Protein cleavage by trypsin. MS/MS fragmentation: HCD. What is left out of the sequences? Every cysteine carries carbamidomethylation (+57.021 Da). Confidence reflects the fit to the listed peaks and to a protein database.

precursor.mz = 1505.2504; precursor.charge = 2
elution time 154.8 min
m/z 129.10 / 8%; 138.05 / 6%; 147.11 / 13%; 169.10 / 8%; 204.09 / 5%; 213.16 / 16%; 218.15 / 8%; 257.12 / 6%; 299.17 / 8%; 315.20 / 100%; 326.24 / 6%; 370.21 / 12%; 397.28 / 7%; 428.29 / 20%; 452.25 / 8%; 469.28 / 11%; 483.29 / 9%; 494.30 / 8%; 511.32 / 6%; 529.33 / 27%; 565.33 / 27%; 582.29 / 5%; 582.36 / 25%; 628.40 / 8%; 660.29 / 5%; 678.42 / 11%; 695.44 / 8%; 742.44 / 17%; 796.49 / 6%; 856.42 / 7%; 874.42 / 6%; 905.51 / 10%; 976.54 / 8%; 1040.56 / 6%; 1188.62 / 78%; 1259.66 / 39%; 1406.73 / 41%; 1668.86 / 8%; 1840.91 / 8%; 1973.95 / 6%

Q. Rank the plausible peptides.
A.
* LVIANALTEDEGDYVFAPDAYNVTLPAK (90%)

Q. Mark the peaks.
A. 129.10 is y1-H2O; 147.11 is y1; 169.10 is internal AP; 213.16 is b2; 218.15 is y2; 257.12 is internal ANA; 299.17 is internal IAN; 315.20 is y3; 326.24 is b3; 370.21 is internal IANA; 397.28 is b4; 428.29 is y4; 494.30 is b5-NH3; 511.32 is b5; 529.33 is y5; 565.33 is b6-NH3; 582.36 is b6; 628.40 is y6; 660.29 is internal PDAYNV; 678.42 is b7-NH3; 695.44 is b7; 742.44 is y7; 796.49 is b8; 905.51 is y8; 976.54 is y9; 1040.56 is b10; 1188.62 is y11; 1259.66 is y12; 1406.73 is y13; 1668.86 is y15; 1840.91 is y17